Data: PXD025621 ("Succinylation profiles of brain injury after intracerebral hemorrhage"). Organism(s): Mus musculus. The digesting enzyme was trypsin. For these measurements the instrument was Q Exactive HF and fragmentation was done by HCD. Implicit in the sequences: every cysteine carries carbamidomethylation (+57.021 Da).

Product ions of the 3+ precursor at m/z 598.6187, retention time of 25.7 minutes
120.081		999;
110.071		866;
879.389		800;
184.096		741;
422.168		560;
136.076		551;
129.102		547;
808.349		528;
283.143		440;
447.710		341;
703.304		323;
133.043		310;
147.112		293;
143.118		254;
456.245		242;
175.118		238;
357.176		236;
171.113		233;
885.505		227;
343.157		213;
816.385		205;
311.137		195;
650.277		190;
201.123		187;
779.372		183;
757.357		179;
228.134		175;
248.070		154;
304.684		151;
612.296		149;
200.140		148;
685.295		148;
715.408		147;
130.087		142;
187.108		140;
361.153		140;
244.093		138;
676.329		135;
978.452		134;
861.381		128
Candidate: LGGEVSCLVAGTK(succ)CDK 0.99
Mods: succinylation on K13
Formula: C73H124N20O28S2
Error: +0.4 ppm
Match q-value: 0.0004
From protein: Electron transfer flavoprotein subunit alpha, mitochondrial (Etfa, Q99LC5)
Position in protein: 47-62
Marked peaks: {"129.102": "y1-H2O", "130.087": "y1-NH3", "133.043": "immonium C(cam)", "143.118": "a2", "147.112": "y1", "171.113": "b2", "200.140": "a3", "228.134": "b3", "244.093": "GGE internal", "357.176": "b4", "361.153": "SCL internal", "422.168": "y3", "456.245": "b5", "650.277": "y4", "685.295": "b7-H2O", "703.304": "b7", "808.349": "y6", "816.385": "b8", "861.381": "y7-H2O", "879.389": "y7", "978.452": "y8"}